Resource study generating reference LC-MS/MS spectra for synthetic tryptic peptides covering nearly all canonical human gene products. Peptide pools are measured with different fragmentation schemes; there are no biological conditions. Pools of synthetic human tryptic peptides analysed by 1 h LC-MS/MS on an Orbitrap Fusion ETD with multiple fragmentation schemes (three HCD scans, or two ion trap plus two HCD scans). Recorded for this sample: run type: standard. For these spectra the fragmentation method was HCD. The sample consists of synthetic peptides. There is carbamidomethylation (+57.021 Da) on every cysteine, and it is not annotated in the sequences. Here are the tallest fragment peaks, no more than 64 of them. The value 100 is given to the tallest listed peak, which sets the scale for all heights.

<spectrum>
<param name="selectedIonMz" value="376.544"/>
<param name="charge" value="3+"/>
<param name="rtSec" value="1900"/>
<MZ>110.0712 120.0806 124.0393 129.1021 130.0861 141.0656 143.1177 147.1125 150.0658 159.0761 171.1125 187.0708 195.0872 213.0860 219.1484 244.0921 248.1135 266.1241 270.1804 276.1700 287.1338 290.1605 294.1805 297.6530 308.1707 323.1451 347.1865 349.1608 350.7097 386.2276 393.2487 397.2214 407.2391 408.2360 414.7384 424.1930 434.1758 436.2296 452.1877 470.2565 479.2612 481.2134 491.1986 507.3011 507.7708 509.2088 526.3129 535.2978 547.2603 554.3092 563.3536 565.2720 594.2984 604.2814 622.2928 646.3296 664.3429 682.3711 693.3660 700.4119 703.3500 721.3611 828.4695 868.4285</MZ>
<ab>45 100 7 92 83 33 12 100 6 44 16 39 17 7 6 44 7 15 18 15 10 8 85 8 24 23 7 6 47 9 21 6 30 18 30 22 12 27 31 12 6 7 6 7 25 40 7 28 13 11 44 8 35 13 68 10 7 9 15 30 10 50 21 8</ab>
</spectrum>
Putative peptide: IGEGAHGIVFK
Conf.: 0.99
Chemical formula: C52H82N14O14
Bond coverage: 10 of 10
Neutral mass: 1126.610 Da
Order not shown by the fragments: none
Fragment matches: 120.0806 (imm(F)) | 147.1125 (y1) | 129.1021 (y1-H2O) | 294.1805 (y2) | 130.0861 (y1-NH3) | 622.2928 (b7) | 350.7097 (y6²⁺) | 110.0712 (imm(H)) | 244.0921 (int(GEG)) | 159.0761 (int(GE-CO)) | 563.3536 (y5) | 187.0708 (int(GE)) | 594.2984 (a7) | 414.7384 (y8²⁺) | 700.4119 (y6) | 407.2391 (int(HGIV)) | 507.7708 (y10²⁺) | 308.1707 (int(HGI)) | 323.1451 (int(GAHG)) | 393.2487 (y3) | 828.4695 (y8) | 270.1804 (int(GIV)) | 195.0872 (int(HG)) | 171.1125 (b2) | 276.1700 (y2-H2O) | 266.1241 (int(GAH)) | 604.2814 (b7-H2O) | 547.2603 (b6-H2O) | 143.1177 (a2) | 470.2565 (y9-H2O²⁺) | 386.2276 (y7²⁺) | 565.2720 (b6) | 479.2612 (y9²⁺)